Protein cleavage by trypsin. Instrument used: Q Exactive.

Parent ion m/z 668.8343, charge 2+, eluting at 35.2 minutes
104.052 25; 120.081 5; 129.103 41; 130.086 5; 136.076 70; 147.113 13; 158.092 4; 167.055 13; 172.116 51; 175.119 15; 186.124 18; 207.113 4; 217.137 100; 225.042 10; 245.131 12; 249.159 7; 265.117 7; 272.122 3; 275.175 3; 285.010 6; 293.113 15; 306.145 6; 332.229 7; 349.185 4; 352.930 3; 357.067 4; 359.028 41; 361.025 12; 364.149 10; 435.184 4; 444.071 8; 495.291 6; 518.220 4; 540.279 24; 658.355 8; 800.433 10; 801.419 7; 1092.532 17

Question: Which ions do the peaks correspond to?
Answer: 147.113: y1 +K; 332.229: y3 +GK; 495.291: y4 +Y; 658.355: y5 +Y; 800.433: y7 +AA; 1092.532: y9 +YE; 245.131: b2 +MI; 129.103: y1-H2O; 130.086: y1-NH3; 217.137: a2; 186.124: internal GK; 265.117: internal YE-CO; 272.122: internal EAA; 293.113: internal YE; 306.145: internal AAY; 349.185: internal YGK; 364.149: internal YEA; 435.184: internal YEAA; 104.052: imm(M); 136.076: imm(Y)

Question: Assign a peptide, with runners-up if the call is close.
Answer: MIYEAAYYGKK (very high)

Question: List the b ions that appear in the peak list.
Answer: b2.

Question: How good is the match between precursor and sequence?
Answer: The theoretical m/z is 668.8339, which gives an error of +0.6 ppm.

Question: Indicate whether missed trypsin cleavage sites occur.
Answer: The sequence shows 1: after K10.

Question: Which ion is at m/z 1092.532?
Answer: Ion y9 is the peak at m/z 1092.532: the last 9 residues (YEAAYYGKK), charge 1+.